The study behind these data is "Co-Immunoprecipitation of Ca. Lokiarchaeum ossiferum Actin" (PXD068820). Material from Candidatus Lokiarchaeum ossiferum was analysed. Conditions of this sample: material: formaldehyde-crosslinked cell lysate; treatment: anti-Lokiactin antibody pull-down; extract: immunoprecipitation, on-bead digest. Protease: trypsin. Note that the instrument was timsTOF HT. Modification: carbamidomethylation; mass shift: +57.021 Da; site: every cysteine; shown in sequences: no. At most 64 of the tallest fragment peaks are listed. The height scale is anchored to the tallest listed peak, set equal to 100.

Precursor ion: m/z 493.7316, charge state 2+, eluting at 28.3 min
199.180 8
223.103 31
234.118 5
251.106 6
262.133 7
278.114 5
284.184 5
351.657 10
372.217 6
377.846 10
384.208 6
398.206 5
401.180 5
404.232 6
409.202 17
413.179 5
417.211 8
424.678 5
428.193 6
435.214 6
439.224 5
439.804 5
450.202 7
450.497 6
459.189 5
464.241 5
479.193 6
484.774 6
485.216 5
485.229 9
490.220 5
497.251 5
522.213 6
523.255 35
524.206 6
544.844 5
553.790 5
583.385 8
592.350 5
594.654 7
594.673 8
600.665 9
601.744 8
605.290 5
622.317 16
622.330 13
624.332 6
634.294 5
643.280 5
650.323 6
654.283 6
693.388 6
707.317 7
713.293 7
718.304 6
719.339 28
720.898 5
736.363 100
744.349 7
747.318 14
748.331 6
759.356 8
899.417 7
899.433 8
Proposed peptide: SYNVNFDK
Estimated confidence: 0.99
Modified residues: none | Monoisotopic mass: 985.4505 Da | Matched intensity: 45% | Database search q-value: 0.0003 | From protein: ADP-L-glycero-D-manno-heptose-6-epimerase (NEF87_004327, A0ABY6HYU7) | Organism: Candidatus Lokiarchaeum | Neutral mass: 985.449 Da | Residues the ladder does not order: F6-K8
Assigned peaks: 409.202 [y3], 523.255 [y4], 262.133 [y4^2], 622.317 [y5], 736.363 [y6], 899.433 [y7], 251.106 [b2], 605.290 [y5-NH3], 719.339 [y6-NH3], 707.317 [b6-H2O], 223.103 [a2], 485.216 [precursor-NH3^2], 278.114 [int. YN]